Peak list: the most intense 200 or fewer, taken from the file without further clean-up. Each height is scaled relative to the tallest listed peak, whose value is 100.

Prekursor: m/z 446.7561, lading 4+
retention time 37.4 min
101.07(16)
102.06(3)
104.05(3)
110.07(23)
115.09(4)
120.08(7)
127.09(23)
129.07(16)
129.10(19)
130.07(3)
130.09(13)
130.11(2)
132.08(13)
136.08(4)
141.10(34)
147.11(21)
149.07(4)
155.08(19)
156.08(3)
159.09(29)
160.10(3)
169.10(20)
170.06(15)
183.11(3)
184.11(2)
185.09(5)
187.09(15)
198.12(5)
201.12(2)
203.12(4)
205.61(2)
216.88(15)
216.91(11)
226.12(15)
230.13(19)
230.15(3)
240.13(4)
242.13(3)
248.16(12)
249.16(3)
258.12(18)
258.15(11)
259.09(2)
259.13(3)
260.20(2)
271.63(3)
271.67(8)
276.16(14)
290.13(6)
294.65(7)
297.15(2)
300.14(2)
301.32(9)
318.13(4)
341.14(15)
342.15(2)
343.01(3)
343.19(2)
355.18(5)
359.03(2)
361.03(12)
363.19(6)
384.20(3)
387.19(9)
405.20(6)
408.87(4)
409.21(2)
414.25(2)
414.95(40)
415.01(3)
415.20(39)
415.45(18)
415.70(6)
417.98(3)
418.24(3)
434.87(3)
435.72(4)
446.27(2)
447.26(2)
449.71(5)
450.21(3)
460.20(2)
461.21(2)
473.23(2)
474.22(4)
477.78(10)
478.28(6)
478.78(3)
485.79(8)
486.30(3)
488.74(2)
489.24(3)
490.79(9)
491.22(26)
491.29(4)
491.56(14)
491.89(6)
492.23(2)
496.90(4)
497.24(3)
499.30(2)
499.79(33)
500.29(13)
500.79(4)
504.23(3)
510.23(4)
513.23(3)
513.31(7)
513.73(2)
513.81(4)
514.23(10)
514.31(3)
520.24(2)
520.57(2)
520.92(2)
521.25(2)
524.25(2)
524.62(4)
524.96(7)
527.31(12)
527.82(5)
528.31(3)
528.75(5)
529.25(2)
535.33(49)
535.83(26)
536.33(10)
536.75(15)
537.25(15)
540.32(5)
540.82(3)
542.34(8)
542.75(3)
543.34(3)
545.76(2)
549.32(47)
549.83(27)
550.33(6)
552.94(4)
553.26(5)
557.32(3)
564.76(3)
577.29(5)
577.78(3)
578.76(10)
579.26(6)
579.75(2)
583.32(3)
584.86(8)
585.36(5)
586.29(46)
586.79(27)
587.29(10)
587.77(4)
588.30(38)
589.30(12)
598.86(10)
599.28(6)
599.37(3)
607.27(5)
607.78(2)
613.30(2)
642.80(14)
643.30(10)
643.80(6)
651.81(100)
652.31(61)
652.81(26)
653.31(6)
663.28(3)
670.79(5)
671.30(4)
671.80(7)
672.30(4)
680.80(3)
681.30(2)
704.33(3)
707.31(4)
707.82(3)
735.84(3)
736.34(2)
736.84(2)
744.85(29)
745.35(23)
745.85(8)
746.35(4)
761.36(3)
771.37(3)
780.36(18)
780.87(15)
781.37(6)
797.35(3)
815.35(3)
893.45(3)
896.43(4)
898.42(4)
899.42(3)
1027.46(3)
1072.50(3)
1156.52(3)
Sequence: VERGSRIVTVVPQDTK 90%
Modifications: none | Formula: C76H134N24O25 | Share of listed intensity explained: 18% | Cleavages seen: 7 of 15 | Protein's organism: Mus musculus
Labelled peaks: 147.11 [y1], 248.16 [y2], 363.19 [y3], 588.30 [y5], 294.65 [y5^2], 343.19 [b6^2], 499.79 [b9^2], 549.32 [b10^2], 598.86 [b11^2], 129.10 [y1-18], 130.09 [y1-17], 230.15 [y2-18], 473.23 [y4-18], 474.22 [y4-17], 490.79 [b9-18^2], 540.32 [b10-18^2], 201.12 [a2], 101.07 [Q immonium], 102.06 [E immonium], 130.11 [y1-18 iso1], 249.16 [y2 iso1], 491.29 [b9-18^2 iso1], 500.29 [b9^2 iso1], 500.79 [b9^2 iso2], 549.83 [b10^2 iso1], 550.33 [b10^2 iso2], 589.30 [y5 iso1]

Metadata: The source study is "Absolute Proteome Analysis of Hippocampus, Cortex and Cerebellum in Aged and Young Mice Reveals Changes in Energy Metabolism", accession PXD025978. The sample was obtained from Mus musculus. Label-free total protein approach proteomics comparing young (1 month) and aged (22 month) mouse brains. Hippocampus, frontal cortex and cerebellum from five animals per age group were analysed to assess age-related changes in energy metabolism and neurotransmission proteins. Conditions of this sample: strain: C57BL/10J; extract: SDS lysate, MED FASP LysC and trypsin digest. The protein sample was treated with trypsin for digestion. Mass spectrometer: Q Exactive HF. Fragmentation method: HCD.